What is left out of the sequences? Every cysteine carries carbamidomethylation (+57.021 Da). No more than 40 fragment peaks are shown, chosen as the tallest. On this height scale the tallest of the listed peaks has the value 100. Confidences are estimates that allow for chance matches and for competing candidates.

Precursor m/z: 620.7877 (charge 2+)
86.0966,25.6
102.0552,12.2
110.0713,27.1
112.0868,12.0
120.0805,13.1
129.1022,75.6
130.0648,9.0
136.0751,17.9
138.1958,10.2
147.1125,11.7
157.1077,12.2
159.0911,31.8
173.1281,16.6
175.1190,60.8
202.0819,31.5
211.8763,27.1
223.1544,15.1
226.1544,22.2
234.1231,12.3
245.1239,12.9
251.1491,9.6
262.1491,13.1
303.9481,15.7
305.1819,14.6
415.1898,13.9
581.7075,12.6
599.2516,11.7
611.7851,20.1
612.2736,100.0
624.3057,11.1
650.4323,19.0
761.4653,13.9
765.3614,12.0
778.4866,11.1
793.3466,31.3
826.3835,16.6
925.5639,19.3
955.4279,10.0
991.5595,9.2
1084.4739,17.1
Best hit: REEGGTYWSR - 99%
Modified residues: none | Calculated mass: 1239.5632 Da | Precursor mass error: -1.9 ppm | Matched intensity: 46% | Cleavages seen: 6 of 9 | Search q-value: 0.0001 | Organism: Mus musculus | Order not shown by the fragments: G4-Y7
Annotation:
86.0966,25.6 ?
102.0552,12.2 imm(E)
110.0713,27.1 ?
112.0868,12.0 imm(R-NH3)
120.0805,13.1 ?
129.1022,75.6 ?
130.0648,9.0 ?
136.0751,17.9 imm(Y)
138.1958,10.2 ?
147.1125,11.7 ?
157.1077,12.2 y1-H2O
159.0911,31.8 imm(W)
173.1281,16.6 ?
175.1190,60.8 y1
202.0819,31.5 ?
211.8763,27.1 ?
223.1544,15.1 ?
226.1544,22.2 ?
234.1231,12.3 ?
245.1239,12.9 y2-NH3
251.1491,9.6 ?
262.1491,13.1 y2
303.9481,15.7 ?
305.1819,14.6 ?
415.1898,13.9 b3
581.7075,12.6 ?
599.2516,11.7 ?
611.7851,20.1 precursor-H2O 2+
612.2736,100.0 precursor-NH3 2+
624.3057,11.1 ?
650.4323,19.0 ?
761.4653,13.9 ?
765.3614,12.0 ?
778.4866,11.1 ?
793.3466,31.3 b7
826.3835,16.6 y7
925.5639,19.3 ?
955.4279,10.0 y8
991.5595,9.2 ?
1084.4739,17.1 y9

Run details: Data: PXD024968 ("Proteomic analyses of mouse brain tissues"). Organism of origin: Mus musculus. The peptides come from proteins digested with trypsin. Acquired on Q Exactive HF with HCD.